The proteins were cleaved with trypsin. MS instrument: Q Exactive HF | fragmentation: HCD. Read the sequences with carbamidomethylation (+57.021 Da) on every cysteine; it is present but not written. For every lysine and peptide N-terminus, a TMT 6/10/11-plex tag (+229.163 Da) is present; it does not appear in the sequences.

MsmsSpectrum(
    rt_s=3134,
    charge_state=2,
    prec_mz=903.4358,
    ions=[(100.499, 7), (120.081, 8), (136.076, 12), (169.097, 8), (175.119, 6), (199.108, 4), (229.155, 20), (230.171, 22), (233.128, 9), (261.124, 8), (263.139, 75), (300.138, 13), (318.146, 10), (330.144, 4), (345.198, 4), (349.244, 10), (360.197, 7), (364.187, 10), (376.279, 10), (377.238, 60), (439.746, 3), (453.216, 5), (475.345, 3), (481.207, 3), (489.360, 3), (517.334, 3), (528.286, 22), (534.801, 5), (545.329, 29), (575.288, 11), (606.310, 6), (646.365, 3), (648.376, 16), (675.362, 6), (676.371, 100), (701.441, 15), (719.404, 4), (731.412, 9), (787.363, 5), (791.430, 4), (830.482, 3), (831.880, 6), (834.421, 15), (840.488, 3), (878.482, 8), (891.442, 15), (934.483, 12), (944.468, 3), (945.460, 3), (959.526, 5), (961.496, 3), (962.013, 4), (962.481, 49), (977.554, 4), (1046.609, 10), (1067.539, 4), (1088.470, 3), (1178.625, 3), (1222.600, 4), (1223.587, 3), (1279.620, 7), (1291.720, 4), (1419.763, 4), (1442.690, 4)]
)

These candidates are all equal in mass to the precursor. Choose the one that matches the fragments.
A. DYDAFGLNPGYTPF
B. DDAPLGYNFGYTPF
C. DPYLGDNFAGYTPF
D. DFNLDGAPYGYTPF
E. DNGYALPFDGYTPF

Which one? D, DFNLDGAPYGYTPF.

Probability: 99%
Peaks accounted for:
  263.139 y2
  962.481 b7
  230.171 tag ion
  891.442 b6
  834.421 b5
  136.076 imm Y
  934.483 a7
  318.146 int. PYG
  364.187 y3
  120.081 imm F
  1279.620 b10
  606.310 b3
  1222.600 b9
  1442.690 b11
  345.198 b1
  945.460 b7-NH3
  944.468 b7-H2O
  481.207 int. PYGY